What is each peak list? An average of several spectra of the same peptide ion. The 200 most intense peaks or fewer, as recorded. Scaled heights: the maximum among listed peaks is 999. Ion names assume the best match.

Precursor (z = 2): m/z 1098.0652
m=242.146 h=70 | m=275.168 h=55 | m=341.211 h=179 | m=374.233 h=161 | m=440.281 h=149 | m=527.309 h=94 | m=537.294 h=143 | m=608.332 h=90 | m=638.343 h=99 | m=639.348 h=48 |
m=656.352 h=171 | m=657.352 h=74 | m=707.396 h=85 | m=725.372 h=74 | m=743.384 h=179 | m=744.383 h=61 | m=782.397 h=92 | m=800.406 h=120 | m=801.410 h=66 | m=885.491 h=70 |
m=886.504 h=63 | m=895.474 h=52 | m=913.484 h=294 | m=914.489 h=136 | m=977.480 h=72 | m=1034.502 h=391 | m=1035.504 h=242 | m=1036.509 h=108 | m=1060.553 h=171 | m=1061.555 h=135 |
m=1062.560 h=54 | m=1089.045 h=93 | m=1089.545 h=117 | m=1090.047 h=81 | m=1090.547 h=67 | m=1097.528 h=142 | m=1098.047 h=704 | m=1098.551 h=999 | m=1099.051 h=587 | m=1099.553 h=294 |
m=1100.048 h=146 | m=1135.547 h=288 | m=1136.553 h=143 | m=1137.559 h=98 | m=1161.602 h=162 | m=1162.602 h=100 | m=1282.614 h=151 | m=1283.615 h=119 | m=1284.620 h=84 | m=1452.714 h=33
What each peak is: 242.146 (b2), 275.168 (y2), 341.211 (b3), 374.233 (y3), 440.281 (b4), 527.309 (b5), 537.294 (y4), 608.332 (y5), 638.343 (b6-H2O), 639.348 (b6-H2O 13C), 656.352 (b6), 657.352 (b6 13C), 707.396 (y6), 725.372 (b7-H2O), 743.384 (b7), 744.383 (b7 13C), 782.397 (b8-H2O), 800.406 (b8), 801.410 (b8 13C), 885.491 (a9), 886.504 (a9 13C), 895.474 (b9-H2O), 913.484 (b9), 914.489 (b9 13C), 977.480 (y18++), 1034.502 (y9), 1035.504 (y9 13C), 1036.509 (y9 13C2), 1060.553 (b10), 1061.555 (b10 13C), 1062.560 (b10 13C2), 1089.045 (p-H2O++), 1089.545 (p-H2O++ 13C), 1090.047 (p-H2O++ 13C2), 1090.547 (p-H2O++ 13C3), 1098.047 (p++), 1098.551 (p++ 13C), 1099.051 (p++ 13C2), 1099.553 (p++ 13C3), 1135.547 (y10), 1136.553 (y10 13C), 1137.559 (y10 13C2), 1161.602 (b11), 1162.602 (b11 13C), 1282.614 (y11), 1283.615 (y11 13C), 1284.620 (y11 13C2), 1452.714 (y13)
Sequence: IQVVSESGLFTPDDVAYVQK, probability 99%
Modified residues: none; Elemental formula: C99H155N23O33; Monoisotopic mass: 2194.1158 Da; Explained intensity: 96%; Backbone bonds with an ion: 15 of 19

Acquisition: Sample: Zea mays. The spectra were recorded with CID fragmentation.